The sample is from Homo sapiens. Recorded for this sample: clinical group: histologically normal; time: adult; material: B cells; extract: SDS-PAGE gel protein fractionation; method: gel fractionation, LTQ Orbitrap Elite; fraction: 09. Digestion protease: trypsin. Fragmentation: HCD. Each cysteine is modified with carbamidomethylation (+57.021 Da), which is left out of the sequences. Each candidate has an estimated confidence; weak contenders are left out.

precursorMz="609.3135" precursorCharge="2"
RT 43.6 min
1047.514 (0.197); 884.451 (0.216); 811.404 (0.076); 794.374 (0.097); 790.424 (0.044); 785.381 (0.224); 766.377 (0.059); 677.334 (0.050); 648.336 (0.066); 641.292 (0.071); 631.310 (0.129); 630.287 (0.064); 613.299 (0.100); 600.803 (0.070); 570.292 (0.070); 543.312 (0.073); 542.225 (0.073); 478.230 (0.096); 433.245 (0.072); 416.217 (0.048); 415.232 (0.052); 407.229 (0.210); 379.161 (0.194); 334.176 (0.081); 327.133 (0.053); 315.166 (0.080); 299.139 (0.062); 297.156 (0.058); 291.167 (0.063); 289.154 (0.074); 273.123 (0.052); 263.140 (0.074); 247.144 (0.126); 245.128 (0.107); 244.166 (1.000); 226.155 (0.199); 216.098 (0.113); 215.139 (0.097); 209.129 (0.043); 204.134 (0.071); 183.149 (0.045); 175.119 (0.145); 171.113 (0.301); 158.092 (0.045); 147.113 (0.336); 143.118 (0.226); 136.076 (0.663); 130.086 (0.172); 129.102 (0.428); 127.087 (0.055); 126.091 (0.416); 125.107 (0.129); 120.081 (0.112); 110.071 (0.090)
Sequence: [+42.0106]-KYVSQYYPK
Probability correct: 99%
Also possible: n/a
Mass error: -0.3 ppm | Explained intensity: 73% | Cleavages seen: 7 of 8 | From protein: Heterochromatin protein 1-binding protein 3 (HP1BP3, Q5SSJ5) | Location: 283-291 | Protein's organism: Homo sapiens | Neutral mass: 1216.612 Da | Order not shown by the fragments: S4-Q5
What each peak is: y1 = 147.113; y2 = 244.166; y3 = 407.229; y4 = 570.292; y6 = 785.381; y7 = 884.451; y8 = 1047.514; b1 = 171.113; b2 = 334.176; b3 = 433.245; b5 = 648.336; b6 = 811.404; y1-H2O = 129.102; y1-NH3 = 130.086; y2-H2O = 226.155; b3-H2O = 415.232; b3-NH3 = 416.217; b5-NH3 = 631.310; b6-NH3 = 794.374; a1 = 143.118; precursor-NH3(2+) = 600.803; int SQ = 216.098; int YV = 263.140; int VSQ-H2O = 297.156; int YY-CO = 299.139; int VSQ = 315.166; int YY = 327.133; int SQY = 379.161; int YVSQ = 478.230; int SQYY = 542.225; Imm-Y = 136.076